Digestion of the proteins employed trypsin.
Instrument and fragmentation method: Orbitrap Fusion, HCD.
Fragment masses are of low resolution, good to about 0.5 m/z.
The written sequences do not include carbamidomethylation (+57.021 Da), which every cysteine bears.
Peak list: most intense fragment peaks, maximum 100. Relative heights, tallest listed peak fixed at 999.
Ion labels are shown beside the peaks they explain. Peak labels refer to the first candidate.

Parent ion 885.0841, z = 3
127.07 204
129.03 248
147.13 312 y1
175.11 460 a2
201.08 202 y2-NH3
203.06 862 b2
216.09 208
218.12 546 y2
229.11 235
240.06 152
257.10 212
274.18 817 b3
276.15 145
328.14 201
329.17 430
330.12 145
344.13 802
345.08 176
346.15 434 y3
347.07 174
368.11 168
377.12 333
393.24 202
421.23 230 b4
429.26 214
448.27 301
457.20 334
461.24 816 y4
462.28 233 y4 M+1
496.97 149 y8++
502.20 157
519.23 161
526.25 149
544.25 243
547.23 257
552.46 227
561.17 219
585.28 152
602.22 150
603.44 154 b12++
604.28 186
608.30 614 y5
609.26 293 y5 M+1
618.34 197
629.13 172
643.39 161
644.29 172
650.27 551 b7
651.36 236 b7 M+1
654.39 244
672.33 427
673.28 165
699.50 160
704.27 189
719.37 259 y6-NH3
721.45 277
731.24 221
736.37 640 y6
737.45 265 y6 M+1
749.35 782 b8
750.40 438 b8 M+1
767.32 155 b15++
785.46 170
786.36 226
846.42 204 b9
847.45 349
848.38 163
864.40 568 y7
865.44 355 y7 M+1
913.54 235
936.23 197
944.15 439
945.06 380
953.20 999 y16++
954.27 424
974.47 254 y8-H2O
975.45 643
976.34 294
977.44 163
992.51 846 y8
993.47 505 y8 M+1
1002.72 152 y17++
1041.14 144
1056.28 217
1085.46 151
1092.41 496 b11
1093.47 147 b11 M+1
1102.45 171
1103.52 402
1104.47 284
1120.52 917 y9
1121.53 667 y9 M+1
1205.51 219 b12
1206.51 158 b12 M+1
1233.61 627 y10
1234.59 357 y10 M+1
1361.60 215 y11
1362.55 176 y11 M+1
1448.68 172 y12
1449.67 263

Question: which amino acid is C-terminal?
Lysine, symbol K.

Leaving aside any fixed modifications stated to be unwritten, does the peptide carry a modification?
The answer is no.

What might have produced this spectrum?
1. AMAFGGDVPMDLSQLQQQQFDQAK, 0.99